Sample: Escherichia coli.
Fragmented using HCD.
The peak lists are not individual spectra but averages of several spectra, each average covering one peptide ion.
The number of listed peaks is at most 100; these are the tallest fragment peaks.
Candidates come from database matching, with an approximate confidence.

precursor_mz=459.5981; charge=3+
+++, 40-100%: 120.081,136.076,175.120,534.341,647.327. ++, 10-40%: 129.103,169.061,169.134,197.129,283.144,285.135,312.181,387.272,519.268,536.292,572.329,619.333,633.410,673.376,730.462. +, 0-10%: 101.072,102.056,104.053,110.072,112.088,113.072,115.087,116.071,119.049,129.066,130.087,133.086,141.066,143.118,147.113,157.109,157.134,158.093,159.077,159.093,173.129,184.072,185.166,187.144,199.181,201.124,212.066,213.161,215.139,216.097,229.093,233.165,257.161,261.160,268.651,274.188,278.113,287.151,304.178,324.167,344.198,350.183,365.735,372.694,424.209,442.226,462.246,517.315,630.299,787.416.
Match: FRASGQPVFLVR
Conf.: 99%
Modifications: none | Source protein: Isochorismatase family protein YecD (yecD, P0ADI7) | Residues: 44-55 | Protein's organism: Escherichia coli
Annotated peaks: {"imm. Q": 101.072, "imm. R-NH3": 112.088, "imm. F": 120.081, "int(AS-H2O)": 141.066, "y1-H2O": 157.109, "y1-NH3": 158.093, "int(AS)": 159.077, "int(PV-CO)": 169.134, "y1": 175.120, "int(LV-CO)": 185.166, "int(PV)": 197.129, "int(LV)": 213.161, "int(ASG)": 216.097, "int(FL-CO)": 233.165, "y2-NH3": 257.161, "int(FL)": 261.160, "y2": 274.188, "int(GQP)": 283.144, "b2-NH3": 287.151, "b2": 304.178, "b6++": 324.167, "int(PVF)": 344.198, "y6++": 365.735, "b7++": 372.694, "y3": 387.272, "b4": 462.246, "y4-NH3": 517.315, "b5": 519.268, "y4": 534.341, "a6": 619.333, "b6-NH3": 630.299, "y5": 633.410, "b6": 647.327, "y6": 730.462}